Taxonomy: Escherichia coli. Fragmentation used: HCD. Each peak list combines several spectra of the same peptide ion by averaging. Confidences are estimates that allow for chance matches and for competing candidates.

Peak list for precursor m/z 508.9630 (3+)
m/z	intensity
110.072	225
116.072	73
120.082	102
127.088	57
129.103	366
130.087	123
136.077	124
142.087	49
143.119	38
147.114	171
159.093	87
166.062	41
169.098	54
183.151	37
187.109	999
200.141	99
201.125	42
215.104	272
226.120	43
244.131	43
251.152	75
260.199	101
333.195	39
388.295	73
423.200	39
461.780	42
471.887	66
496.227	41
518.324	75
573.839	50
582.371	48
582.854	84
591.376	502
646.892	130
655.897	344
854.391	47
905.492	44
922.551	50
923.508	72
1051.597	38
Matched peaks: y1-H2O (129.103); y1-NH3 (130.087); y1 (147.114); a2 (187.109); b2 (215.104); DK internal (244.131); y2 (260.199); y3 (388.295); y10-H2O++ (582.371); y10++ (591.376); y11-H2O++ (646.892); y11++ (655.897)
Best candidate: DVEPIRQALDKLK, 90%
Mods: none | Formula: C67H117N19O21 | Theoretical neutral mass: 1523.8671 Da | Share of listed intensity explained: 63% | Order taken from the database: D1-V2, P4-D10